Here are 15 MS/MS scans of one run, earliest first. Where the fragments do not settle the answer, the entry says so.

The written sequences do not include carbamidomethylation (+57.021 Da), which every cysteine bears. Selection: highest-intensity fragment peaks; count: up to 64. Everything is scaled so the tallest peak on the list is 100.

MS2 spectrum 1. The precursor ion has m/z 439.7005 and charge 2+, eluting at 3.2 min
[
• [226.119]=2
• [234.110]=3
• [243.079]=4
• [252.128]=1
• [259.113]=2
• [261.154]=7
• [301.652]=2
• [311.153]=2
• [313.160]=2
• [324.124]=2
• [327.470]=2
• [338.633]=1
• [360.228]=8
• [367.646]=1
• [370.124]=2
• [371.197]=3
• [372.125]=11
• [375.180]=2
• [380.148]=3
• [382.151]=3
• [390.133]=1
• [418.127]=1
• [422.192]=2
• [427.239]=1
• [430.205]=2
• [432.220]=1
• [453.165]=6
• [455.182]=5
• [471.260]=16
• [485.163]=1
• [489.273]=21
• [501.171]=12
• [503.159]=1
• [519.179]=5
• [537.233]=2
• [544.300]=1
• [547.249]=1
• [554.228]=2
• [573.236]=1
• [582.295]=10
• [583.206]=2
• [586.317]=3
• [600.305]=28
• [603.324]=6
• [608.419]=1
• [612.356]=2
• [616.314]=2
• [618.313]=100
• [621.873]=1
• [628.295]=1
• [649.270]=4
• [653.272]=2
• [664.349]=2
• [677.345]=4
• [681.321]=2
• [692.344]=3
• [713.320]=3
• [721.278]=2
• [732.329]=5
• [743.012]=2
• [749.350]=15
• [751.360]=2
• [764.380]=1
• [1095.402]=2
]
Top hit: EMEEVNK - fairly high
Elemental formula: C35H59N9O15S; Measured neutral mass: 877.386 Da; Order not fixed by the main ion series: N6-K7
Matched peaks: {"261.154": "y2 +NK", "360.228": "y3 +V", "489.273": "y4 +E", "618.313": "y5 +E", "749.350": "y6 +M", "375.180": "y6++", "390.133": "b3 +EME", "519.179": "b4 +E", "471.260": "y4-H2O", "600.305": "y5-H2O", "732.329": "y6-NH3", "243.079": "b2-H2O", "372.125": "b3-H2O", "501.171": "b4-H2O"}

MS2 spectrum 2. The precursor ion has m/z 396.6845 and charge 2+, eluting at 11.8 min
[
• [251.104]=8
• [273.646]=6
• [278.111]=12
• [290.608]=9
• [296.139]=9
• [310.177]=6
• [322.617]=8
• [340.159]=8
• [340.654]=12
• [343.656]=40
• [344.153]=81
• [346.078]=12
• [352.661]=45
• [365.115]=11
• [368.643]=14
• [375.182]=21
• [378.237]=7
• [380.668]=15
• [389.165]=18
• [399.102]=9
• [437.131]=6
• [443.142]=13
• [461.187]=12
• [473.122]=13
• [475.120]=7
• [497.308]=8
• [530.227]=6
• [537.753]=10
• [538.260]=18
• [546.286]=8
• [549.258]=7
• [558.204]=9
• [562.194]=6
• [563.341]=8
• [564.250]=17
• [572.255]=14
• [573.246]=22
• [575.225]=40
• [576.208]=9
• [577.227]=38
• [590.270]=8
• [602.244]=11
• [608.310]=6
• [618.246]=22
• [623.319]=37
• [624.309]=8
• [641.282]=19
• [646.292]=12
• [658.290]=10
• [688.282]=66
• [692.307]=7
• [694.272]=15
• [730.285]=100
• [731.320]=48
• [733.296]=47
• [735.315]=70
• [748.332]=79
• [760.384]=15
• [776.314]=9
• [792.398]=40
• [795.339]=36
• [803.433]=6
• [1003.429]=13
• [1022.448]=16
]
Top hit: not identified
Measured neutral mass: 791.354 Da

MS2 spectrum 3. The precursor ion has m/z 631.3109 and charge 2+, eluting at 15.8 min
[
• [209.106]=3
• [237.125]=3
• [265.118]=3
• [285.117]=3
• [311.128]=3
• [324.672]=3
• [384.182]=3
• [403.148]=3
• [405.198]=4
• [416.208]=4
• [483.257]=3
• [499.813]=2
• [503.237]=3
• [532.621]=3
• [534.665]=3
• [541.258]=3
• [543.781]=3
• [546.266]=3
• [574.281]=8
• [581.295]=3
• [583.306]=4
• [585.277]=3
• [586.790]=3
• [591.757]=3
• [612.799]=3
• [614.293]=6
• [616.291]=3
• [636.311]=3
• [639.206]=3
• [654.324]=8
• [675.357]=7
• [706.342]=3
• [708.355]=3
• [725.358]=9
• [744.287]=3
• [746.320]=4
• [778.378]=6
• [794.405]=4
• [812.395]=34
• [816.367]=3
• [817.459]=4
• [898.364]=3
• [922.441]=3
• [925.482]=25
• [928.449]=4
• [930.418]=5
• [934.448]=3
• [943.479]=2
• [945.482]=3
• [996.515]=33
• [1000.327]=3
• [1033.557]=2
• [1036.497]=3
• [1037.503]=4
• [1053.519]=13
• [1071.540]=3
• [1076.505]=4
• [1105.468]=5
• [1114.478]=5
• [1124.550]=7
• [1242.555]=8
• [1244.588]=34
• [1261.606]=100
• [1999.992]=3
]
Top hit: HAQFGFGDVQR - medium
Measured neutral mass: 1260.607 Da
Matched peaks: {"778.378": "y7", "1053.519": "y9 +QF", "1124.550": "y10 +A", "209.106": "b2 +HA", "541.258": "b5 +QFG", "1036.497": "y9-NH3"}

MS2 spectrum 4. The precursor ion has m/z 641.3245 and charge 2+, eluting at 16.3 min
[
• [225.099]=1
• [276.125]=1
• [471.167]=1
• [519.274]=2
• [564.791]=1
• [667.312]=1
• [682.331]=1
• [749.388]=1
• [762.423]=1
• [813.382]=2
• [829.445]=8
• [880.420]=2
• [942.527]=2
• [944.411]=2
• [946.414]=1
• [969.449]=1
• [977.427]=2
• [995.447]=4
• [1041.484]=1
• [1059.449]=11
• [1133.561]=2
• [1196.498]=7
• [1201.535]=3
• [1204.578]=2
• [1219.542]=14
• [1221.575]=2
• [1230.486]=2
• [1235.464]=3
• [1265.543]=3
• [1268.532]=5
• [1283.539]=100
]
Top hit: no reliable match
Measured neutral mass: 1280.634 Da
Seems to contain ions of: SHDMFM[Oxidation]CALR, charge 2, m/z 642.27; its peaks: b2 225.099, b4 471.167, y4 519.274, y7 944.411, y8 1059.449, y9 1196.498

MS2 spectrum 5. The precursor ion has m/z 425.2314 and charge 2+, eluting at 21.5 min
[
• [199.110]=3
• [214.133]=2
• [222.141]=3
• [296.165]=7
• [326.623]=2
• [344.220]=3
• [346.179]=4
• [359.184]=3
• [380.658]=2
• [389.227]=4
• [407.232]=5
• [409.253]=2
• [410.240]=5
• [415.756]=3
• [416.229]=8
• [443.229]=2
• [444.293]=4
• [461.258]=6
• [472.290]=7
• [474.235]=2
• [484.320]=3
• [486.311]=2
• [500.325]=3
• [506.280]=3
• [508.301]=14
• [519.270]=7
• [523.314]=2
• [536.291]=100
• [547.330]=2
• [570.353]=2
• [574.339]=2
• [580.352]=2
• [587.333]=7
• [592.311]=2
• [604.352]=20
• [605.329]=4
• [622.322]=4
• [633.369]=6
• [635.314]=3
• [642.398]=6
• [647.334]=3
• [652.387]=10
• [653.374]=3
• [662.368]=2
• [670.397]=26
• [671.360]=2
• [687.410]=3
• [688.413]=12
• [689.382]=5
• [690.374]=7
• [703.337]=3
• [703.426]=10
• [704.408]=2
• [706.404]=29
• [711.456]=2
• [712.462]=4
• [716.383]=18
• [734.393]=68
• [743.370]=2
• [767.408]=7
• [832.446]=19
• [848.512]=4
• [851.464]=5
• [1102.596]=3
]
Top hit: no reliable match
Measured neutral mass: 848.448 Da

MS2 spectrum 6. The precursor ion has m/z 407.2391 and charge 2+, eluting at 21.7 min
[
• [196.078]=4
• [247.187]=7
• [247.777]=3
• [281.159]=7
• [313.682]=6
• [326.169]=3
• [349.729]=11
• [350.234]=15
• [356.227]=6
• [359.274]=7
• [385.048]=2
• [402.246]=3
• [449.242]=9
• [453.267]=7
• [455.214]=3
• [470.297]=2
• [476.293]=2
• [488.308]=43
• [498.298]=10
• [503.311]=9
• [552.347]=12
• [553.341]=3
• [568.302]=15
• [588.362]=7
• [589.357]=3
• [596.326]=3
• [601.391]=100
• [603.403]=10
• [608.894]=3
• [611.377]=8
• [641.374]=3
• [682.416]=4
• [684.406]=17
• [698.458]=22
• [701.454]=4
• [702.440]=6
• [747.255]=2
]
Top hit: DPIELVK - medium
Measured neutral mass: 812.464 Da
Matched peaks: {"488.308": "y4", "601.391": "y5 +I", "698.458": "y6 +P", "349.729": "y6++", "326.169": "b3 +DPI", "455.214": "b4 +E", "568.302": "b5 +L", "470.297": "y4-H2O"}

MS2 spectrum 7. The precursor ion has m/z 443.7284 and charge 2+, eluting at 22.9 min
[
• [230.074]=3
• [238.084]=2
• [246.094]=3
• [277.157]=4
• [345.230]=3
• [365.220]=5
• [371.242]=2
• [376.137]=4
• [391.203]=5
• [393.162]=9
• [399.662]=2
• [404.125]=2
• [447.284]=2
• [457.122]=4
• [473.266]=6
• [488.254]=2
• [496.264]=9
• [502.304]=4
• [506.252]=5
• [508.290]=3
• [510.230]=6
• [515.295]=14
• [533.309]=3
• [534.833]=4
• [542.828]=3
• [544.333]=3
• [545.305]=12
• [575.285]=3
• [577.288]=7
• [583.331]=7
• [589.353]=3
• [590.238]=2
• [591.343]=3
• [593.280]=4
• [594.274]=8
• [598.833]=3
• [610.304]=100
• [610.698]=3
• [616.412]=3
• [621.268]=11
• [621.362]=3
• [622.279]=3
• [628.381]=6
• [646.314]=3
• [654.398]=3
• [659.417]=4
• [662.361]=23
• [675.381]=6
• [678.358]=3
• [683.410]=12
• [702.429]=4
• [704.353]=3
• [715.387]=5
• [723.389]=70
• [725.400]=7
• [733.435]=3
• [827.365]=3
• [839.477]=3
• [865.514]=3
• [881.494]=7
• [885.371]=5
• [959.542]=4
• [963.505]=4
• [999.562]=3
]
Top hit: YLNMFAK - low
Measured neutral mass: 885.442 Da
Matched peaks: {"365.220": "y3 +FAK", "496.264": "y4 +M", "610.304": "y5 +N", "723.389": "y6 +L", "277.157": "b2 +YL", "391.203": "b3 +N", "593.280": "y5-NH3", "246.094": "internal NM", "393.162": "internal NMF"}

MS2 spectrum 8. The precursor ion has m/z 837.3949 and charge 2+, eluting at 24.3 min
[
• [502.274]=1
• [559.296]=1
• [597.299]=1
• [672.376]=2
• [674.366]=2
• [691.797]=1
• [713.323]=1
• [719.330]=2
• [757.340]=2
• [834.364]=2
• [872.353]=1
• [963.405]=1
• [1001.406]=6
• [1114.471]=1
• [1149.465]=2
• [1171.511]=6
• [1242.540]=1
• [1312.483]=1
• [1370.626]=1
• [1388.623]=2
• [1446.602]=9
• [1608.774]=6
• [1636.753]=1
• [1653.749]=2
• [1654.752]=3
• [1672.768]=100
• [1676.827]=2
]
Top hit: no confident match
Measured neutral mass: 1672.775 Da

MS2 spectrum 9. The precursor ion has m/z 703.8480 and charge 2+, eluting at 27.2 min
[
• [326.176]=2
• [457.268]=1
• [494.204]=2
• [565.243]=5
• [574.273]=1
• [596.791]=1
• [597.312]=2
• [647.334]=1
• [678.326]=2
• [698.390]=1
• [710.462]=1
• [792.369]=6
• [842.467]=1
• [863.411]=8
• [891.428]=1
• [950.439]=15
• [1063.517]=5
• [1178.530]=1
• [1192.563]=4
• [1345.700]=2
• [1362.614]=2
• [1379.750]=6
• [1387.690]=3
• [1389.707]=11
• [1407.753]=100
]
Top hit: no confident match
Measured neutral mass: 1405.681 Da

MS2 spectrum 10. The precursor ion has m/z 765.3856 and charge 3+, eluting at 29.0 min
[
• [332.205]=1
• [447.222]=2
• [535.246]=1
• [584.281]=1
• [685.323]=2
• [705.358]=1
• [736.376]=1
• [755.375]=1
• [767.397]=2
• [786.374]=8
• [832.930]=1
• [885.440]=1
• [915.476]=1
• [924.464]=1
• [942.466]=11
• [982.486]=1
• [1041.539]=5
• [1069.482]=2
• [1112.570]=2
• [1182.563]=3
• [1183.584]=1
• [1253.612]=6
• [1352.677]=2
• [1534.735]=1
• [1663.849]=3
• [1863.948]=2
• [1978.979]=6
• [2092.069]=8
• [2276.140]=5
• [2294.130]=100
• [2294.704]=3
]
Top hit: not identified
Measured neutral mass: 2293.135 Da

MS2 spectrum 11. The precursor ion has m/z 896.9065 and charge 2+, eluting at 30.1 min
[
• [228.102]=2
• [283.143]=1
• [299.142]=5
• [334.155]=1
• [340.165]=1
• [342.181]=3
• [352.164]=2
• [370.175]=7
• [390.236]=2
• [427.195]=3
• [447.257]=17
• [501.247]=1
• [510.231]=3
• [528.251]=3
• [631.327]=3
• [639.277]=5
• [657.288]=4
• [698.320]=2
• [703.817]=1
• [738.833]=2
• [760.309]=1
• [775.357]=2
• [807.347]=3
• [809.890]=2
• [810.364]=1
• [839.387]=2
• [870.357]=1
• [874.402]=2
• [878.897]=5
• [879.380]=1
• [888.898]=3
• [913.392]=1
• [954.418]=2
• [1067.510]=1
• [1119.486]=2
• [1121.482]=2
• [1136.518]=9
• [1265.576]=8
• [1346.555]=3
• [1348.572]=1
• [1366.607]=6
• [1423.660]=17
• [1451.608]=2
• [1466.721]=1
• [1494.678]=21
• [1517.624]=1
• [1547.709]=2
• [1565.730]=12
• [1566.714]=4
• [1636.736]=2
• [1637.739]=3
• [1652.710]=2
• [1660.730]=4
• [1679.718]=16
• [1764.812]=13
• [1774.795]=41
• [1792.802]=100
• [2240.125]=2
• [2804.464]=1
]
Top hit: no confident match
Measured neutral mass: 1791.798 Da

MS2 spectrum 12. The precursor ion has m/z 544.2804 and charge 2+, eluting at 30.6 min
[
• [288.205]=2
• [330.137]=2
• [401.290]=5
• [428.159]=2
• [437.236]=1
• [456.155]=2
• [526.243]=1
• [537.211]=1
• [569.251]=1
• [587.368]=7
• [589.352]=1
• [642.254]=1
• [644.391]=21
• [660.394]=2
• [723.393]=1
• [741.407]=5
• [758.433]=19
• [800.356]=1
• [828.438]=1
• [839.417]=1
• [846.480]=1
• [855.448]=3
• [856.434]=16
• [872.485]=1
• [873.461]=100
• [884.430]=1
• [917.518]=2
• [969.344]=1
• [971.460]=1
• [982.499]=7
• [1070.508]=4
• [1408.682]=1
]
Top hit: no confident match
Measured neutral mass: 1086.546 Da

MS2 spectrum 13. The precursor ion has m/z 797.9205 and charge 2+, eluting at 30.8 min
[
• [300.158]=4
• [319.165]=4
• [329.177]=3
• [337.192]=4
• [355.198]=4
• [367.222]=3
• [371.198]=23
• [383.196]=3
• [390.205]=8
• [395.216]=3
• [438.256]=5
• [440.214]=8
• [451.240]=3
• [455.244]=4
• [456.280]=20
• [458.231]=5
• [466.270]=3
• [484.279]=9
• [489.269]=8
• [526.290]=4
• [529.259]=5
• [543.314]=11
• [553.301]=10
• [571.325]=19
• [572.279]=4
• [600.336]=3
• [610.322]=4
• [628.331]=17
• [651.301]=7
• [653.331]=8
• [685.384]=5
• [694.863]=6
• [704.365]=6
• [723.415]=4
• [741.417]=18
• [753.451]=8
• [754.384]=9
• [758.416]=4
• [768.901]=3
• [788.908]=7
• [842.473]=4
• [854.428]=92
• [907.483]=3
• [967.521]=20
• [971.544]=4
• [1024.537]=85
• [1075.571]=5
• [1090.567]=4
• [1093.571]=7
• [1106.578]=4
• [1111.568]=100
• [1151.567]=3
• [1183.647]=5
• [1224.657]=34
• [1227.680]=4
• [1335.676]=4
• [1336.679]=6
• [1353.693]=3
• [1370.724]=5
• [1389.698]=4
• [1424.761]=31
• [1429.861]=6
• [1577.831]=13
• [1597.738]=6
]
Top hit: unidentified
Measured neutral mass: 1593.826 Da

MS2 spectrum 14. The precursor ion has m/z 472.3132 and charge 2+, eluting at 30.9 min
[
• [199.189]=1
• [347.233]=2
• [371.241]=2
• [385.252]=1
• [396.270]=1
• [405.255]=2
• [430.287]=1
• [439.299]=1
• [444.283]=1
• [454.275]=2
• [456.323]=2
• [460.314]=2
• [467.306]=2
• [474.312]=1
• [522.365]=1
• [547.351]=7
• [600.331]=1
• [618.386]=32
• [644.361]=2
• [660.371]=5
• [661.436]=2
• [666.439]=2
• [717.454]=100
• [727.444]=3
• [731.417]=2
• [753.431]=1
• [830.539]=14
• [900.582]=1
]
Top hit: LIVASLLSK - fairly high
Elemental formula: C44H82N10O12; Measured neutral mass: 942.612 Da; Order not fixed by the main ion series: L7-K9
Matched peaks: {"347.233": "y3 +LSK", "460.314": "y4 +L", "547.351": "y5 +S", "618.386": "y6 +A", "717.454": "y7 +V", "830.539": "y8 +I"}

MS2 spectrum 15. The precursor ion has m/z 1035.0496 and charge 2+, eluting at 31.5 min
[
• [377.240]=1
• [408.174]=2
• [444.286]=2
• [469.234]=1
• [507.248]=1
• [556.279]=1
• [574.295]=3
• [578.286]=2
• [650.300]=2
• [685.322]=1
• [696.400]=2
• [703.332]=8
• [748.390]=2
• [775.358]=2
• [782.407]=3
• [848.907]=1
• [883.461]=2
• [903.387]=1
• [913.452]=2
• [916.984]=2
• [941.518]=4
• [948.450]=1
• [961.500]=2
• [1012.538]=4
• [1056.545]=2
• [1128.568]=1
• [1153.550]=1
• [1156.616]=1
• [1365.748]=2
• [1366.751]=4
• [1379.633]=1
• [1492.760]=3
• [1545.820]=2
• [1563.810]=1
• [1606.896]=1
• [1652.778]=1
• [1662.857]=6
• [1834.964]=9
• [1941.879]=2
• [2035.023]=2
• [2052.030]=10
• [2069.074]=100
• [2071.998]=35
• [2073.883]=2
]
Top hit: unknown
Measured neutral mass: 2068.085 Da

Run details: In terms of species, the sample is from Phytophthora nicotianae. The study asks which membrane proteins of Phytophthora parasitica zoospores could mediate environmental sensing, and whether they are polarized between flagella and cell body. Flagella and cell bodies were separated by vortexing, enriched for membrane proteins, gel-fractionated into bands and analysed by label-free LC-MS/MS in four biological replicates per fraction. Sample conditions: material: zoospore flagella membrane fraction; time: zoospore stage; medium: V8 liquid medium, then 2% water agar for 7 days, zoospores released in water; extract: membrane-enriched (Mem-PER), SDS-PAGE gel band in-gel tryptic digest. Digestion of the proteins employed trypsin. For these measurements the instrument was timsTOF Pro.